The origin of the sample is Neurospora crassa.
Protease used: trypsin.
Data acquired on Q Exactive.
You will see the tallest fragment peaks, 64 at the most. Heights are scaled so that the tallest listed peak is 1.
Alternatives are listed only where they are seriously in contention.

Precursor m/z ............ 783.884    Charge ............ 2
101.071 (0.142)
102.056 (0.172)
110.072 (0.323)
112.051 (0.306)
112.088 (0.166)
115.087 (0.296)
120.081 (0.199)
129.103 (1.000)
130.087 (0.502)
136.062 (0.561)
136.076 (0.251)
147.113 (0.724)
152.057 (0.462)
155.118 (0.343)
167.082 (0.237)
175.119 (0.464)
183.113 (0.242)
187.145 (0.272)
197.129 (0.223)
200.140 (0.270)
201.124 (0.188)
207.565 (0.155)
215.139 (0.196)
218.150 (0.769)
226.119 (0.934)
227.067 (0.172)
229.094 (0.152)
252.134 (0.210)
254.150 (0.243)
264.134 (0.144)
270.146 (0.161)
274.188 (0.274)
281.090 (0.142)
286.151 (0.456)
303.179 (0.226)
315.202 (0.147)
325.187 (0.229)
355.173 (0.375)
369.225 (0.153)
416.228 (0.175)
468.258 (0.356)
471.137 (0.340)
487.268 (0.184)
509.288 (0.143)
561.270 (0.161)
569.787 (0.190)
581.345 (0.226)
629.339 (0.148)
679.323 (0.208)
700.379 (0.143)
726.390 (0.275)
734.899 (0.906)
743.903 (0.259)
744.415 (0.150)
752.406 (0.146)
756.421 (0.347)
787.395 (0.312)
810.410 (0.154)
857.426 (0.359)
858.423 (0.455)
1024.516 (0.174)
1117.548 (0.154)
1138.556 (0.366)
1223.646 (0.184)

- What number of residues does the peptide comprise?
  Peptide length = 14 residues.

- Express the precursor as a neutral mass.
  Using (m/z − 1.00728) × 2, the mass is 1565.753 Da.

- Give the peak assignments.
  147.113 is y(1) +K | 218.150 is y(2) +A | 286.151 is b(2) +RE | 679.323 is b(5) +S(ph)LL | 129.103 is y(1)-H2O | 130.087 is y(1)-NH3 | 200.140 is y(2)-H2O | 201.124 is y(2)-NH3 | 355.173 is b(3)-H3PO4 | 468.258 is b(4)-H3PO4 | 581.345 is b(5)-H3PO4 | 752.406 is b(7)-H3PO4 | 1024.516 is b(10)-H3PO4 | 1138.556 is b(11)-H3PO4 | 569.787 is b(11)-H3PO4++ | 734.899 is parent-H3PO4++ | 229.094 is int(GNG) | 102.056 is Imm-E | 112.088 is Imm-R-NH3

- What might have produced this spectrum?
  RES(ph)LLGNGTNNIAK
ID confidence: 0.99

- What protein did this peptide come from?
  M protein, serotype 2.1 (NCU08962, Q7S7F2), residues 61 to 74.

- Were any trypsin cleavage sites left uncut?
  1: after R1.

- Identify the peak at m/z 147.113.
  The signal at m/z 147.113 is annotated y(1): the last residue (K), charge 1+.

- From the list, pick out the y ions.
  y1 and y2.